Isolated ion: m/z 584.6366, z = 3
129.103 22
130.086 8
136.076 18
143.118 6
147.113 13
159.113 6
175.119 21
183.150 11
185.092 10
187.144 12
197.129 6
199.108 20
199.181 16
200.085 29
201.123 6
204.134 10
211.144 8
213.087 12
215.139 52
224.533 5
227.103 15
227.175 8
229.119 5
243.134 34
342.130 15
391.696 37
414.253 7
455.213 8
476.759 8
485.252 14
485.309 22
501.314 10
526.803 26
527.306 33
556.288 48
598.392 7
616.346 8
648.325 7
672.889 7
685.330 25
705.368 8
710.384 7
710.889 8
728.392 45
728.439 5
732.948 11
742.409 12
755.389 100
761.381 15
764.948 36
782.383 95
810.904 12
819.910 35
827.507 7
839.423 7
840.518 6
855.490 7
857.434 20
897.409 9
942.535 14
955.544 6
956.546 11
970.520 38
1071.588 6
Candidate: LETLREIDPEAFYR 99%
PTMs: none | Theoretical neutral mass: 1750.8890 Da | Intensity explained: 57% | Bonds covered: 10 of 13 | Protein: Protein purity of essence (poe, Q9VLT5) | Protein positions: 2712-2725 | Taxon: Drosophila melanogaster | Observed mass: 1750.888 Da
Interpreted peaks: 175.119 [y1], 485.252 [y3], 556.288 [y4], 685.330 [y5], 782.383 [y6], 391.696 [y6(2+)], 897.409 [y7], 648.325 [y10(2+)], 755.389 [y12(2+)], 819.910 [y13(2+)], 243.134 [b2], 742.409 [b6], 855.490 [b7], 970.520 [b8], 810.904 [y13-18(2+)], 476.759 [b8-18(2+)], 215.139 [a2], 185.092 [int(DP-28)], 199.108 [int(PE-28)], 201.123 [int(ID-28)], 213.087 [int(DP)], 227.103 [int(PE)], 229.119 [int(ID)], 342.130 [int(DPE)], 136.076 [imm Y]
Likely interfering peptide: LPDELLPAIGK (2+, m/z 583.35): 147.113 [y1], 204.134 [y2], 211.144 [b2], 455.213 [b4], 485.309 [y5], 598.392 [y6], 840.518 [y8], 955.544 [y9]

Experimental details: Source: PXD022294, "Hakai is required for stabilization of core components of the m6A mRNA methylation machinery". The sample is from Drosophila melanogaster. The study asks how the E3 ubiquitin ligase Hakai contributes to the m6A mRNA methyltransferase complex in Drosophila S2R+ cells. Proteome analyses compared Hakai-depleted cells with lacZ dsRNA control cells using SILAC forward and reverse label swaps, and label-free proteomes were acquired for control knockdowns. Cleavage enzyme: trypsin. The spectra come from Q Exactive Plus, and fragmentation was by HCD.